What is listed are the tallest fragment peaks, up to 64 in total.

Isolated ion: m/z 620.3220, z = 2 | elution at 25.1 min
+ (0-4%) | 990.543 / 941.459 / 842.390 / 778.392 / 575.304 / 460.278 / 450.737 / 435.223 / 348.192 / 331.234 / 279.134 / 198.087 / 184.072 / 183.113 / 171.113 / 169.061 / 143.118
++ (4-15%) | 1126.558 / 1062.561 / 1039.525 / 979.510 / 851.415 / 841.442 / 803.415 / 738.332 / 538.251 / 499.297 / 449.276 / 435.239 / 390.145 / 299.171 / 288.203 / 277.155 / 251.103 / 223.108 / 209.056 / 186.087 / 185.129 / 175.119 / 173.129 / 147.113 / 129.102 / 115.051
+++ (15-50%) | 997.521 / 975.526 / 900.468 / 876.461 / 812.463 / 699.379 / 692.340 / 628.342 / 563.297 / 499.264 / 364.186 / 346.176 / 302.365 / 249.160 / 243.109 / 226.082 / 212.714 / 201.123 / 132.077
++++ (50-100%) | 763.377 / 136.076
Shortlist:
- ISYLAEQM(ox)IR (secure, 99%)
PTMs: oxidation on M8
Calculated monoisotopic mass: 1238.6329 Da
Matched intensity: 63%
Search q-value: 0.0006
Order not shown by the fragments: none
Ion assignments:
175.12	y1
288.20	y2
435.24	y3
563.30	y4
692.34	y5
763.38	y6
876.46	y7
1039.53	y8
1126.56	y9
201.12	b2
364.19	b3
499.30	y4-CH4SO
628.34	y5-CH4SO
699.38	y6-CH4SO
812.46	y7-CH4SO
975.53	y8-CH4SO
1062.56	y9-CH4SO
183.11	b2-H2O
346.18	b3-H2O
173.13	a2
185.13	internal LA
223.11	internal SY-CO
249.16	internal YL-CO
251.10	internal SY
277.16	internal YL
348.19	internal YLA
435.22	internal SYLA
136.08	imm Y
Probable co-eluting peptide: NQPPDLDEALK, 2+, precursor 620.32. Ions: y1 147.11, b2 243.11, y3 331.23, y4 460.28, y5 575.30, y7 803.42, y8 900.47, y9 997.52

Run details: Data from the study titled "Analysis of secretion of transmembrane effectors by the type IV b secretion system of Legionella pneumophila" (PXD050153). The analysed material came from Legionella pneumophila. The study asks how transmembrane-domain effectors of Legionella pneumophila are secreted by the type IVb (Dot/Icm) secretion system. Bacterial crude membranes were separated on a sucrose density gradient into 12 fractions, and fractions were analysed by in-gel digestion and LC-MS/MS to profile effector localisation. Some inner membrane samples were urea-extracted before analysis. Protease for the digest: trypsin. The fragmentation method was HCD, and the measurements were made on Q Exactive.